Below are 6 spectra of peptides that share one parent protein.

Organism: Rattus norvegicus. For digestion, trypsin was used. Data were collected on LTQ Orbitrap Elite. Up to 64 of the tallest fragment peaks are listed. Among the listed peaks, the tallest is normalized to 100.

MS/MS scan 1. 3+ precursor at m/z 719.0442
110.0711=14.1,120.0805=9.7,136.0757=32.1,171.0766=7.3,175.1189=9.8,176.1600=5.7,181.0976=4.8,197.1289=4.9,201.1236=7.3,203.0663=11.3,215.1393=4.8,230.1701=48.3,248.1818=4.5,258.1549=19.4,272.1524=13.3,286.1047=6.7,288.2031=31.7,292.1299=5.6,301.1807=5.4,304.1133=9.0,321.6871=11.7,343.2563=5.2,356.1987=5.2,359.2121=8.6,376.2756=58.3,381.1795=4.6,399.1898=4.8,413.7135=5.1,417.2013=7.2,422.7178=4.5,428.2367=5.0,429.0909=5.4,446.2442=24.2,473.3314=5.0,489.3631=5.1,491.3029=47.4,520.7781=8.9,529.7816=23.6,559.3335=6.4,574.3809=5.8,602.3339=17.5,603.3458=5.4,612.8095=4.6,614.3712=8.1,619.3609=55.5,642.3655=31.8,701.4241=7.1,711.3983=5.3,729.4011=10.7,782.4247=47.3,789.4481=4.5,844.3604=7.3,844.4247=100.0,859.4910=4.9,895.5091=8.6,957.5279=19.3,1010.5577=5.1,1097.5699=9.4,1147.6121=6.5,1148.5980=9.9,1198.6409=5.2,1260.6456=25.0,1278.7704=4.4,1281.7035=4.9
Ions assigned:
- 376.28: y1 +K[+229.1629]
- 491.30: y2 +D
- 619.36: y3 +Q
- 782.42: y4 +Y
- 895.51: y5 +L
- 1097.57: y7 +SD
- 359.21: b1 +[+229.1629]-E
- 446.24: b2 +S
- 642.37: b4 +PV
- 729.40: b5 +S
- 844.42: b6 +D
- 602.33: y3-NH3
- 301.18: y3-H2O++
- 428.24: b2-H2O
- 614.37: a4
- 197.13: internal-PV
- 203.07: internal-SD
- 215.14: internal-LT
- 286.10: internal-TSD-H2O
- 292.13: internal-YQ
- 304.11: internal-TSD
- 399.19: internal-PVSD
- 417.20: internal-SDLT
- 136.08: imm Y
- 230.17: whole tag
Plausible peptides:
  [+229.1629]-ESPVSDLTSDLYQDK[+229.1629] [99%]

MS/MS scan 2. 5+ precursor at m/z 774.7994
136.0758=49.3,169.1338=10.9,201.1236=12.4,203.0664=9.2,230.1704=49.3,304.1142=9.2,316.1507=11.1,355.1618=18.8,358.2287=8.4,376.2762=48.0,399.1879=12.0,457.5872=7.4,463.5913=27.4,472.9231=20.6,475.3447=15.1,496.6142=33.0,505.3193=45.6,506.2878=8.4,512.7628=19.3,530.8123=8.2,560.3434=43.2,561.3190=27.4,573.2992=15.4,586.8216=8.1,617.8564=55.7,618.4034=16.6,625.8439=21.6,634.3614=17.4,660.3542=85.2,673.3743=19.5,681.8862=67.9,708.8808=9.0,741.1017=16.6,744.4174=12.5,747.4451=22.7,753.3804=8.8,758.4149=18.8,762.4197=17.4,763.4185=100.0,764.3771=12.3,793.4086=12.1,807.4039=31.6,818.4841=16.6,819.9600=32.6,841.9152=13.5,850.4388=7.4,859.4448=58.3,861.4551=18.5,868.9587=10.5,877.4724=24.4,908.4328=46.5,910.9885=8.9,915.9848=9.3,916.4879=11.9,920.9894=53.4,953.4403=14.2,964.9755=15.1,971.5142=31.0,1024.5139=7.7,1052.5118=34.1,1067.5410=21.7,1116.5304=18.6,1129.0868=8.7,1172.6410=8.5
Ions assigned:
- 376.28: y1 +K[+229.1629]
- 505.32: y2 +E
- 634.36: y3 +E
- 762.42: y4 +Q
- 560.34: y5++ +K[+229.1629]
- 617.86: y6++ +D
- 681.89: y7++ +Q
- 763.42: y8++ +Y
- 819.96: y9++ +L
- 877.47: y10++ +D
- 920.99: y11++ +S
- 971.51: y12++ +T
- 1129.09: y15++ +SDL
- 358.23: b1 +[+229.1629]-Q
- 764.38: b5
- 561.32: b6++ +K[+229.1629]
- 625.84: b7++ +E
- 807.40: b10++ +S[+79.9663]PV
- 908.43: b12++ +SD
- 964.98: b13++ +L
- 1116.53: b16++ +TSD
- 744.42: y4-H2O
- 673.37: y7-NH3++
- 868.96: y10-NH3++
- 660.35: b8-H3PO4++
- 708.88: b9-H3PO4++
- 758.41: b10-H3PO4++
- 841.92: b11-H2O++
- 859.44: b12-H3PO4++
- 915.98: b13-H3PO4++
- 1067.54: b16-H3PO4++
- 203.07: internal-SD
- 304.11: internal-TSD
- 316.15: internal-SDL
- 399.19: internal-PVSD
- 136.08: imm Y
- 230.17: whole tag
- 916.49: b13-H3PO4++ 13C
Plausible peptides:
  [+229.1629]-QGFSDK[+229.1629]ES[+79.9663]PVSDLTSDLYQDK[+229.1629]QEEK[+229.1629] [99%]

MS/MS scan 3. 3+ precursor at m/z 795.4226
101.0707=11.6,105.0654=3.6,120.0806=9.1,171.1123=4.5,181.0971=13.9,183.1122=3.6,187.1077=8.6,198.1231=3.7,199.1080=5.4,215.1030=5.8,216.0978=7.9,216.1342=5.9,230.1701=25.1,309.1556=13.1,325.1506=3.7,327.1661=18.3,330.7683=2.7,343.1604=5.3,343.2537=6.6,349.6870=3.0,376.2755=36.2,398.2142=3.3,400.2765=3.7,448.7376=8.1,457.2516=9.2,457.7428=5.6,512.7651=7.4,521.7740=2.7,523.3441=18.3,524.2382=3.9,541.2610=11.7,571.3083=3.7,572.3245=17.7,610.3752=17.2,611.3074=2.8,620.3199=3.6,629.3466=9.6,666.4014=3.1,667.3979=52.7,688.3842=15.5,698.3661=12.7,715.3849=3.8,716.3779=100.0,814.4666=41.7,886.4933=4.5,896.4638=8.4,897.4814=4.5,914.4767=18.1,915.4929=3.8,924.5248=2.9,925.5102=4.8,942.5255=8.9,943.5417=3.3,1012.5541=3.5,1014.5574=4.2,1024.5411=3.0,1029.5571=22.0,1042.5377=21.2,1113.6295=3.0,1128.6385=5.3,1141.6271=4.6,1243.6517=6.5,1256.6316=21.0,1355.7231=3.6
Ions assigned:
- 376.28: y1 +K[+229.1629]
- 523.34: y2 +F
- 610.38: y3 +S
- 667.40: y4 +G
- 814.47: y5 +F
- 942.53: y6 +Q
- 1029.56: y7 +S
- 1243.65: y9 +DV
- 343.25: b1 +[+229.1629]-L
- 400.28: b2 +G
- 572.32: b4 +GD
- 629.35: b5 +G
- 716.38: b6 +S
- 914.48: b8 +PT
- 1042.54: b9 +Q
- 1256.63: b11 +VD
- 698.37: b6-H2O
- 896.46: b8-H2O
- 688.38: a6
- 171.11: internal-PT-CO
- 181.10: internal-PT-H2O
- 187.11: internal-VS
- 199.11: internal-PT
- 215.10: internal-VD
- 216.10: internal-SQ
- 309.16: internal-PTQ-H2O
- 327.17: internal-PTQ
- 343.16: internal-QVD
- 541.26: internal-PTQVD
- 101.07: imm Q
- 120.08: imm F
- 230.17: whole tag
Plausible peptides:
  [+229.1629]-LGGDGSPTQVDVSQFGSFK[+229.1629] [99%]

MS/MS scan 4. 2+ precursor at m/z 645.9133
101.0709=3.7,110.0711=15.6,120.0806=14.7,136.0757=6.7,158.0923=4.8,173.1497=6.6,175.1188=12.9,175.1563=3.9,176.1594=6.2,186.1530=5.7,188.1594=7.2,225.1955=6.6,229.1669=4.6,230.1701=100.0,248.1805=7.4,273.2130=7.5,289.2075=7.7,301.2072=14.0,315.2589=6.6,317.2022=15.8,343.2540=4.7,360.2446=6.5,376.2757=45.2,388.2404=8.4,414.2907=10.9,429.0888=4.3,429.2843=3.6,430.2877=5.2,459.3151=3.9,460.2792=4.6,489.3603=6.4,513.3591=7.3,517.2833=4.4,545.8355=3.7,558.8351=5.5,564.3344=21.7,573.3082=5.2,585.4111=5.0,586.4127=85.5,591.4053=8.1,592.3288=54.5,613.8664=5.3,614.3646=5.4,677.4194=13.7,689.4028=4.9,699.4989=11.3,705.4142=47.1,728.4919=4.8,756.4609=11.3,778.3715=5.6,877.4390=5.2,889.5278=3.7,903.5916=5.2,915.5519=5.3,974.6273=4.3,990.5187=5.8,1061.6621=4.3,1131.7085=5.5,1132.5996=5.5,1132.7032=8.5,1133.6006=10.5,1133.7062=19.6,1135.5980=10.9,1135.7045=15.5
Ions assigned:
- 376.28: y1 +K[+229.1629]
- 489.36: y2 +I
- 586.41: y3 +P
- 699.50: y4 +I
- 903.59: y6 +GF
- 974.63: y7 +A
- 317.20: b1 +[+229.1629]-S
- 388.24: b2 +A
- 592.33: b4 +GF
- 705.41: b5 +I
- 915.55: b7 +PI
- 289.21: a1
- 360.24: a2
- 564.33: a4
- 677.42: a5
- 120.08: imm F
- 230.17: whole tag
Plausible peptides:
  [+229.1629]-SAGFIPIK[+229.1629] [99%]

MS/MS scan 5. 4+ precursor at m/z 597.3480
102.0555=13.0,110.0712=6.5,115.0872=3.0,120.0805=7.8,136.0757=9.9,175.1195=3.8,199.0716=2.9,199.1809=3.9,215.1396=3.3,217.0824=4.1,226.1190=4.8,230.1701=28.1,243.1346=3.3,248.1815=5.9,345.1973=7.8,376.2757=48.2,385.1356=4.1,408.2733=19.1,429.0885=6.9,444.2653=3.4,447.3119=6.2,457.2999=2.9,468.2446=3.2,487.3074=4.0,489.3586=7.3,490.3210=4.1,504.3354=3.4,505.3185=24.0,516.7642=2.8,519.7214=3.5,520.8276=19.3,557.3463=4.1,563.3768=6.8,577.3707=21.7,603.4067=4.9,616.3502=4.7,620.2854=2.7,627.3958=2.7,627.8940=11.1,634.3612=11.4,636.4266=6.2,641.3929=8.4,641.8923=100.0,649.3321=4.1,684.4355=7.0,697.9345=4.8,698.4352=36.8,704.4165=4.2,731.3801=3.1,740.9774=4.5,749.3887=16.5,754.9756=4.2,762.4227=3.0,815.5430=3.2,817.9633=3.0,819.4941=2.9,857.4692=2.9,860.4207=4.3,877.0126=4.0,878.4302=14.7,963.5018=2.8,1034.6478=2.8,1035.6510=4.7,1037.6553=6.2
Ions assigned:
- 376.28: y1 +K[+229.1629]
- 505.32: y2 +E
- 634.36: y3 +E
- 749.39: y4 +D
- 878.43: y5 +E
- 345.20: b1 +[+229.1629]-D
- 815.54: b3 +IK[+229.1629]
- 408.27: b3++
- 520.83: b5++ +PQ
- 577.37: b6++ +L
- 641.89: b7++ +E
- 698.44: b8++ +L
- 754.98: b9++ +I
- 819.49: b10++ +E
- 877.01: b11++ +D
- 487.31: y2-H2O
- 616.35: y3-H2O
- 731.38: y4-H2O
- 860.42: y5-H2O
- 215.14: internal-LE-CO
- 226.12: internal-PQ
- 243.13: internal-LE
- 468.24: internal-PQLE
- 102.06: imm E
- 230.17: whole tag
Plausible peptides:
  [+229.1629]-DIK[+229.1629]PQLELIEDEEK[+229.1629] [99%]

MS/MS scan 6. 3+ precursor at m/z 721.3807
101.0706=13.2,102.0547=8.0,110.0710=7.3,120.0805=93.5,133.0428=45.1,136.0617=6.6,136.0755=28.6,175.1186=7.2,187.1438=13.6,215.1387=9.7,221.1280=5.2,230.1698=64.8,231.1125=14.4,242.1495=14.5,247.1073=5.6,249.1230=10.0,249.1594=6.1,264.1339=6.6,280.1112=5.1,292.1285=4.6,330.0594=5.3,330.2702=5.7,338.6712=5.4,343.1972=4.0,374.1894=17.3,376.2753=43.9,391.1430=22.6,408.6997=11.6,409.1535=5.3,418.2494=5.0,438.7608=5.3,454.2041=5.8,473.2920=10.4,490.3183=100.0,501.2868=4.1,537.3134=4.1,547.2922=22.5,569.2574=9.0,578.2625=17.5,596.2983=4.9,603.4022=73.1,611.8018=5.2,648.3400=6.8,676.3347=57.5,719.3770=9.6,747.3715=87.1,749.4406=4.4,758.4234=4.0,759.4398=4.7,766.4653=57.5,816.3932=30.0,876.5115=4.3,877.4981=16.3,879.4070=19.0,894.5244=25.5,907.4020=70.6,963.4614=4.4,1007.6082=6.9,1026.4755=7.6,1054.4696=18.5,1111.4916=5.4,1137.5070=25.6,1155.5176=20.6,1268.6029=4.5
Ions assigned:
- 376.28: y1 +K[+229.1629]
- 490.32: y2 +N
- 603.40: y3 +L
- 766.47: y4 +Y
- 894.52: y5 +Q
- 1007.61: y6 +L
- 418.25: b2 +[+229.1629]-ST
- 547.29: b3 +E
- 676.33: b4 +E
- 747.37: b5 +A
- 907.40: b6 +C[+57.0215]
- 1054.47: b7 +F
- 1155.52: b8 +T
- 1268.60: b9 +L
- 473.29: y2-NH3
- 749.44: y4-NH3
- 877.50: y5-NH3
- 1137.51: b8-H2O
- 648.34: a4
- 719.38: a5
- 879.41: a6
- 1026.48: a7
- 187.14: internal-TL-CO
- 215.14: internal-TL
- 221.13: internal-FT-CO
- 231.11: internal-FT-H2O
- 242.15: internal-LQ
- 249.12: internal-FT
- 264.13: internal-QY-CO
- 292.13: internal-QY
- 343.20: internal-TLQ
- 391.14: internal-C[+57.0215]FT-H2O
- 409.15: internal-C[+57.0215]FT
- 101.07: imm Q
- 102.05: imm E
- 120.08: imm F
- 133.04: imm C(cam)
- 136.08: imm Y
- 230.17: whole tag
Plausible peptides:
  [+229.1629]-STEEAC[+57.0215]FTLQYLNK[+229.1629] [99%]

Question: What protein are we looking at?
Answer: Microtubule-associated protein 1B (Map1b, P15205).